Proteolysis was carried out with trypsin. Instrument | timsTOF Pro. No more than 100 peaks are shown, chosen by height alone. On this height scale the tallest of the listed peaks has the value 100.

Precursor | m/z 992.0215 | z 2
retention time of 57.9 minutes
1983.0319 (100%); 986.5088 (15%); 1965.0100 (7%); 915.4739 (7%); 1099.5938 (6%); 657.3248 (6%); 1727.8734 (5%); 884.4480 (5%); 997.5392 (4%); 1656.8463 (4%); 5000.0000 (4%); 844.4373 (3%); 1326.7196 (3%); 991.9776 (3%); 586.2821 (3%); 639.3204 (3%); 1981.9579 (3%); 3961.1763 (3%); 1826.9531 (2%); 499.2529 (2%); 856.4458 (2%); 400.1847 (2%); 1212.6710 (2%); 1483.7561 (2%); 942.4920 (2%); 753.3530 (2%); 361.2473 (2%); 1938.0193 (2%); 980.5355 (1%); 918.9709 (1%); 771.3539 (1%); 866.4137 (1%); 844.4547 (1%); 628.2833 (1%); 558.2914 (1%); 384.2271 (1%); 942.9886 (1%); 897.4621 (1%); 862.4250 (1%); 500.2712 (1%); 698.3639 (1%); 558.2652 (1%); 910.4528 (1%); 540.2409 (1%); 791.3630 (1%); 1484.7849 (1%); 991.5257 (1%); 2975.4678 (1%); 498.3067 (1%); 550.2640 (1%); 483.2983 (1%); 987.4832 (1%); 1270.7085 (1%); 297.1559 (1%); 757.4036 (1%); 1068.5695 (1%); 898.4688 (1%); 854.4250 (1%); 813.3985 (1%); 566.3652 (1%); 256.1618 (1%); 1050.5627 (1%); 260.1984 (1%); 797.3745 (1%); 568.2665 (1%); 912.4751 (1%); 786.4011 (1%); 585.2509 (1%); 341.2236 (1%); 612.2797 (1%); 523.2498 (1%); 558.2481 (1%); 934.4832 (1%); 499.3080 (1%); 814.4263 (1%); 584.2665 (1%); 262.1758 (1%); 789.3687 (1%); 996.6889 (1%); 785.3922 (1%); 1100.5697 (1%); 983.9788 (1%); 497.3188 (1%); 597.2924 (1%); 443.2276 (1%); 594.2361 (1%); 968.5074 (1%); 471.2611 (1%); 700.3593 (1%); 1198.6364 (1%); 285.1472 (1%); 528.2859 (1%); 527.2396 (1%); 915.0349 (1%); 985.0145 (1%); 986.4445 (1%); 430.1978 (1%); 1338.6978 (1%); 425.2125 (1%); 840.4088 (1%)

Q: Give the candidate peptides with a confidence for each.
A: VGVAGDSAGGLIAASVC[+57.0215]HTIK (0.99)

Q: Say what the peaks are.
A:
256.1618,b3
260.1984,y2
361.2473,y3
384.2271,b5
471.2611,a6
498.3067,y4
499.2529,b6
558.2914,a7
568.2665,b7-18
586.2821,b7
639.3204,b8-18
657.3248,b8
753.3530,b10-18
757.4036,y6
771.3539,b10
844.4373,y7
862.4250,b19(2+)
884.4480,b11
897.4621,y8-18
898.4688,y8-18 13C
915.4739,y8
918.9709,b20(2+)
942.4920,y20(2+)
942.9886,y20(2+) 13C
968.5074,y9-18
986.5088,y9
997.5392,b12
1050.5627,b13-18
1068.5695,b13
1099.5938,y10
1212.6710,y11
1326.7196,y13
1484.7849,y15
1656.8463,y17
1727.8734,y18
1826.9531,y19
1983.0319,precursor